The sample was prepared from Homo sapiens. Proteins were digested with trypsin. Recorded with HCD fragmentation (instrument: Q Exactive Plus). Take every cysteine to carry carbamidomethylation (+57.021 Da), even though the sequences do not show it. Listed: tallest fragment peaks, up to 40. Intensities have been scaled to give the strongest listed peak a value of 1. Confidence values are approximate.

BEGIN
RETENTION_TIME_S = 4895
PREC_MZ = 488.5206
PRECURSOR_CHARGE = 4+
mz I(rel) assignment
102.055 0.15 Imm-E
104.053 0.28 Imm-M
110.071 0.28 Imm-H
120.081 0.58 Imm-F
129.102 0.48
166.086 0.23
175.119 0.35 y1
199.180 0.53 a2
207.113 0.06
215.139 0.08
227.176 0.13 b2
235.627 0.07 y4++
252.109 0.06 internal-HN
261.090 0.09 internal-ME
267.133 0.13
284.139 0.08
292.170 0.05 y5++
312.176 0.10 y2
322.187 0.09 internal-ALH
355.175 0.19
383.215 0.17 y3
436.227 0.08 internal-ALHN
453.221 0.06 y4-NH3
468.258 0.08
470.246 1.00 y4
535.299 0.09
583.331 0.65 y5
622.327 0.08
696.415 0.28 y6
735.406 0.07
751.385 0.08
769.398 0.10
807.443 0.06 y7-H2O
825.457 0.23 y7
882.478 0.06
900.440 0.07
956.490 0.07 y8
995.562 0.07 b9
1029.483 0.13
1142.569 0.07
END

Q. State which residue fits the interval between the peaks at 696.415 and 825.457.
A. Peak-to-peak difference 129.042; matches glutamate (E), residue mass 129.043.

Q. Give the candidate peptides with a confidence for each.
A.
- LLALHNVSFMELLSAHR (99%)

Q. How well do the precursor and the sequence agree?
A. The m/z should be 488.5200 in theory, so the error is +1.2 ppm.